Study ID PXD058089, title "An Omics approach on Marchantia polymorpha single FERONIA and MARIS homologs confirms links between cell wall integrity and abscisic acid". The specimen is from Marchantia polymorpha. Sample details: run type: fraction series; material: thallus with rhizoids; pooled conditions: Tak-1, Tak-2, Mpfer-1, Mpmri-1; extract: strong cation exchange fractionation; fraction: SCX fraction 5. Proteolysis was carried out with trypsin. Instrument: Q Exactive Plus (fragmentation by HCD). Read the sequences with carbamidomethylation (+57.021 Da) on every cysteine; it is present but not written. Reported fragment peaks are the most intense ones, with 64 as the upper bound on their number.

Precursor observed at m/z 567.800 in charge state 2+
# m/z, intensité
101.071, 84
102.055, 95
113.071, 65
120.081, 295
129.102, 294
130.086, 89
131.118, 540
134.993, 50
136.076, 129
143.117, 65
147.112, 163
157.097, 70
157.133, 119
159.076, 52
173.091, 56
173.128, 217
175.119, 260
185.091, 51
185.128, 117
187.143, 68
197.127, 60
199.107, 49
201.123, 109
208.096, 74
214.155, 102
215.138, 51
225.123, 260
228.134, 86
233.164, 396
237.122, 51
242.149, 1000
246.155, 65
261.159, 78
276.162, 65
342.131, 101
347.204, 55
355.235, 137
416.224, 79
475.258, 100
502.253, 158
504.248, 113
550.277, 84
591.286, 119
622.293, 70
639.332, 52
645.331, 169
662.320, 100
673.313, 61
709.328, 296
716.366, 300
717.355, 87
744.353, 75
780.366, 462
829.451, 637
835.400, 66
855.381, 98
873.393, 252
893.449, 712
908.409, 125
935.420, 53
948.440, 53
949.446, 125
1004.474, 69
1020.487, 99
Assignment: LQLASM(ox)QATR
ID confidence: 99%
Calculated mass: 1133.5863 Da
Bonds covered: 7 of 9
Observed mass: 1133.585 Da
Explained peaks: immonium Q 101.071, y1 175.119, a2 214.155, b2-NH3 225.123, b2 242.149, y3 347.204, b3 355.235, y4 475.258, y9-H2O^2 502.253, y5 622.293, y6-CH4SO 645.331, y6 709.328, y7-CH4SO 716.366, y7 780.366, y8-CH4SO 829.451, y8 893.449, y9-NH3 1004.474